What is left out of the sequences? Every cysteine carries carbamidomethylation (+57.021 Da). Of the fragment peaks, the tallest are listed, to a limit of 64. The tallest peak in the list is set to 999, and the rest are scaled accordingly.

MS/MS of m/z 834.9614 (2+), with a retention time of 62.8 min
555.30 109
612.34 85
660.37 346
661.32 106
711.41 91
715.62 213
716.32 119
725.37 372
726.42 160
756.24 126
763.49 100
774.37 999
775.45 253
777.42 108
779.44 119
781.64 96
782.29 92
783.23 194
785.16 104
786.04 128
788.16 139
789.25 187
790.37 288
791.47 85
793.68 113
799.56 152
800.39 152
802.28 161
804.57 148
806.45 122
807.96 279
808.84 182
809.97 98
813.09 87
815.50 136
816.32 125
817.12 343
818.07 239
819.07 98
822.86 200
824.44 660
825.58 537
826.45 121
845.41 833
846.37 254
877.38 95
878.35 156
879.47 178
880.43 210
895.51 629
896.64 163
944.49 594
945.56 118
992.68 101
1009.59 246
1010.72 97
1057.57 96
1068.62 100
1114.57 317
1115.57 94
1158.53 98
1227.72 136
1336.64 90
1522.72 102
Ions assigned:
660.37,y6+
774.37,y7+
845.41,y8+
944.49,y9+
1057.57,y10+
1114.57,y11+
1227.72,y12+
799.56,y16++
555.30,b6+
612.34,b7+
725.37,b8+
824.44,b9+
895.51,b10+
1009.59,b11+
1336.64,b14+
1522.72,b16+
806.45,b9-H2O+
661.32,y6+ isotope
726.42,b8+ isotope
775.45,y7+ isotope
846.37,y8+ isotope
896.64,b10+ isotope
945.56,y9+ isotope
1010.72,b11+ isotope
1115.57,y11+ isotope
Matches:
1) AAALDLGLVANPTESVK [0.99]
Molecular formula: C73H125N19O25; Mass error: -0.7 ppm

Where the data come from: Digest: trypsin. For these spectra the fragmentation method was CID. Expect fragment mass errors of up to 0.5 m/z.